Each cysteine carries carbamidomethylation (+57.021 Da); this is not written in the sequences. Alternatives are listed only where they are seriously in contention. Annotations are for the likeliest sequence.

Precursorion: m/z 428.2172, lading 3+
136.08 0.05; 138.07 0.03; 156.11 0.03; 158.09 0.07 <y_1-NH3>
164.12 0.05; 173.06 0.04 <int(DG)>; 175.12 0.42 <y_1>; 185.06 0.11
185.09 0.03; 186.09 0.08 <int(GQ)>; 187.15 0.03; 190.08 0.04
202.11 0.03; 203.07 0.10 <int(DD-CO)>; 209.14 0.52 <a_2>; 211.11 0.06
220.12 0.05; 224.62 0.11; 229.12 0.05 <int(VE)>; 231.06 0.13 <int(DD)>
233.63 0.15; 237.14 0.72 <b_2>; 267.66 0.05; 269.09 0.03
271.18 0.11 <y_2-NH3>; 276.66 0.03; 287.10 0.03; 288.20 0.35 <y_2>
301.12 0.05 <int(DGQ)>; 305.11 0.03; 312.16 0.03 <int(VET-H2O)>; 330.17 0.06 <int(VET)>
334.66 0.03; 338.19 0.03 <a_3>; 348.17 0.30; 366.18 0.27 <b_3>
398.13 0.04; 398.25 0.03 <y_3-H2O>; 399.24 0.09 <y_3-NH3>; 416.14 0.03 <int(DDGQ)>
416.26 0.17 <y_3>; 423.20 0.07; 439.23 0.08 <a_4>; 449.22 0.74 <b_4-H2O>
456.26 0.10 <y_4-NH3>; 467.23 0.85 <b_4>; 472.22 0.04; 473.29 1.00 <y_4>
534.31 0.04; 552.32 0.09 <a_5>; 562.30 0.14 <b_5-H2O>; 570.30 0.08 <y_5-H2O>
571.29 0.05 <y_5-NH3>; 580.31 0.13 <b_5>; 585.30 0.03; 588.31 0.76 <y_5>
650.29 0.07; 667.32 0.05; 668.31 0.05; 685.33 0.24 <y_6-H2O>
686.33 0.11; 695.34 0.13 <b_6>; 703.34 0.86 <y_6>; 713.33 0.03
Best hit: HVETLDDGQLR
Probability: 0.99
Mods: none
Matched intensity: 83%
Bond coverage: 9 of 10
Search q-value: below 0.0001
Measured neutral mass: 1281.630 Da
Residues whose order the peaks leave open: H1-V2

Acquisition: Organism of origin: Trichoplusia ni. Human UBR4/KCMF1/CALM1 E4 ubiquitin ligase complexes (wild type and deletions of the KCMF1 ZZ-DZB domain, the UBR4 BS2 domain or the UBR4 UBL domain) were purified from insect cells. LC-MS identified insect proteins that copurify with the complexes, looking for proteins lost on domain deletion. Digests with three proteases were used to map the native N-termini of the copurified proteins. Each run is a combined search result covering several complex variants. The protein sample was treated with trypsin for digestion. MS instrument: Orbitrap Exploris 480 | fragmentation: HCD.